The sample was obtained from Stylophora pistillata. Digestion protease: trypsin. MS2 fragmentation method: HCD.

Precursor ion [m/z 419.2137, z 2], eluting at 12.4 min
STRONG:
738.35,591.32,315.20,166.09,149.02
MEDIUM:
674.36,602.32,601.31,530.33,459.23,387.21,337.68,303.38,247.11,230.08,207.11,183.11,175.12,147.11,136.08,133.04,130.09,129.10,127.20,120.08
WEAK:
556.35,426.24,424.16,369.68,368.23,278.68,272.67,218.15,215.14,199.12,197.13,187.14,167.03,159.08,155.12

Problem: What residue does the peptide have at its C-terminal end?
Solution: K, lysine.

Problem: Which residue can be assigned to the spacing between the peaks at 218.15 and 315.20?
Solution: The residue matching the gap of 97.05 is proline (P), residue mass 97.05.

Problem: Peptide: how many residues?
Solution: 7 amino acid residues.

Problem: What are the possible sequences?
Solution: VM[+15.9949]FEPAK [99%]

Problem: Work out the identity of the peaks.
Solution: 120.08 -> F immonium, 129.10 -> y1-H2O, 130.09 -> y1-NH3, 147.11 -> y1, 183.11 -> b2-CH4SO, 218.15 -> y2, 247.11 -> b2, 315.20 -> y3, 337.68 -> y6-CH4SO^2, 369.68 -> y6^2, 424.16 -> internal M[+15.9949]FE, 426.24 -> y4-H2O, 591.32 -> y5, 738.35 -> y6

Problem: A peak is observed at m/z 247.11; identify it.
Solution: The peak at m/z 247.11 belongs to b2, i.e. the first 2 residues (VM), charge 1+.